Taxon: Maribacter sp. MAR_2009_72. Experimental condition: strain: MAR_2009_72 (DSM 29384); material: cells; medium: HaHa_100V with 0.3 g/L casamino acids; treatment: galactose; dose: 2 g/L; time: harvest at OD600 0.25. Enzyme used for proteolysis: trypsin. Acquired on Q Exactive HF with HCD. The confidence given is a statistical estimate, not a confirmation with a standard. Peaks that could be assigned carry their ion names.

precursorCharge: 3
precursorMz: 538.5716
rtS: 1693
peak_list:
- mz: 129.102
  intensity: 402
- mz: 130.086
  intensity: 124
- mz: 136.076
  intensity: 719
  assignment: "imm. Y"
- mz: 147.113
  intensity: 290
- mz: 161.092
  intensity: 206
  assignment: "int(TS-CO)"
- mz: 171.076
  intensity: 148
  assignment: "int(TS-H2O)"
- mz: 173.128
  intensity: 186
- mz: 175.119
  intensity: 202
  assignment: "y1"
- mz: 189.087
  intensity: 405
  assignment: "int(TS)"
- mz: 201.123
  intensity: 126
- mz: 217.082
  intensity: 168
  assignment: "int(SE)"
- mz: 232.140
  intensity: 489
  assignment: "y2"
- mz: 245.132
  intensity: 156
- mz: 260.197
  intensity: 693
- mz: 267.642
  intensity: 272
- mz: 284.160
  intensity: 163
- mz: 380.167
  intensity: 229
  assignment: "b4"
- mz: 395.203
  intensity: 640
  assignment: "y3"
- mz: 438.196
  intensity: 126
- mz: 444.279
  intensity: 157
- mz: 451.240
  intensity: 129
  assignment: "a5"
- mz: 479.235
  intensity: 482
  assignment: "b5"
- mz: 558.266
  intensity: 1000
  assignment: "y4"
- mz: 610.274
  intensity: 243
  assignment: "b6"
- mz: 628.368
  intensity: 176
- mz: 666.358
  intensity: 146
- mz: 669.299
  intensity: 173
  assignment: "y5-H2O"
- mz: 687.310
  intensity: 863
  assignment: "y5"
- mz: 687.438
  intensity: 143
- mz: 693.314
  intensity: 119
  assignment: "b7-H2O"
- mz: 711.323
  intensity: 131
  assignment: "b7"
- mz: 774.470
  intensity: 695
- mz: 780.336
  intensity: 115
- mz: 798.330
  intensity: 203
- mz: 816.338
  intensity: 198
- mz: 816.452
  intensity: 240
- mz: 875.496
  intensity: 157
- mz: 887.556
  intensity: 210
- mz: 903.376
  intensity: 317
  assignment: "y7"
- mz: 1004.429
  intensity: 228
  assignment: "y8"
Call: GAHNVMTSEEYYGR (very strong)
Modified residues: none | Mass error: -0.6 ppm | Backbone bonds with an ion: 9 of 13 | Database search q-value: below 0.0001